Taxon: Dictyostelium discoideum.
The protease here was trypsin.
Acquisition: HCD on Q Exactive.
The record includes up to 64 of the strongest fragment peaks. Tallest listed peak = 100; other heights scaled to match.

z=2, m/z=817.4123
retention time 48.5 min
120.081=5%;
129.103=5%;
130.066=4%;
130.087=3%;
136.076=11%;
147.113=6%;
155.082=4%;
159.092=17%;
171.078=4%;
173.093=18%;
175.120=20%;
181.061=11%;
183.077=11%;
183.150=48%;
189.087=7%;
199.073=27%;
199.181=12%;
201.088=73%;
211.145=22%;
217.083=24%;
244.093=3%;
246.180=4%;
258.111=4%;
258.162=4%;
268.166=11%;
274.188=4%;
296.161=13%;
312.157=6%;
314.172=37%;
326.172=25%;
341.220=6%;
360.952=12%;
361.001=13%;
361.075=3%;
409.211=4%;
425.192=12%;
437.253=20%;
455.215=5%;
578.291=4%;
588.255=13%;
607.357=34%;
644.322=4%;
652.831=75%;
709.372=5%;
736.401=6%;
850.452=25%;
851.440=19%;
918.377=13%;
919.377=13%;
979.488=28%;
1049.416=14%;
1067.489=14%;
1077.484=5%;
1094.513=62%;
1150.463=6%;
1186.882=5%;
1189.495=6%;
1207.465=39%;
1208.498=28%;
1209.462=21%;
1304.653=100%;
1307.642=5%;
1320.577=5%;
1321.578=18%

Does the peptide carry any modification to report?
The answer is no.

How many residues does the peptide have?
14 residues in total.

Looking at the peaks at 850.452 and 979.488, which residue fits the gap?
It works out to 129.036, which fits glutamate (E) (residue mass 129.043).

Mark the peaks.
y1 175.120
y2 274.188
y3 437.253
y5 607.357
y6 736.401
y7 850.452
y8 979.488
y9 1094.513
y11 1304.653
y11²⁺ 652.831
y12²⁺ 709.372
b2 217.083
y9-NH3 1077.484
y11-NH3²⁺ 644.322
b2-H2O 199.073
b3-H2O 312.157
b4-H2O 409.211
a2 189.087
int(IP-CO) 183.150
int(IP) 211.145
int(EN) 244.093
int(PLD) 326.172
int(PLDE) 455.215
Y immonium 136.076

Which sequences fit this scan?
{"ESIPLDENEGIYVR": "99%"}

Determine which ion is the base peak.
At m/z 1304.653 the ion is y11, which denotes the last 11 residues (PLDENEGIYVR), charge 1+.

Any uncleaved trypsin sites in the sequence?
No missed cleavages.

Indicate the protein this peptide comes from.
Major vault protein alpha (mvpA, P34118), residues 375 to 388.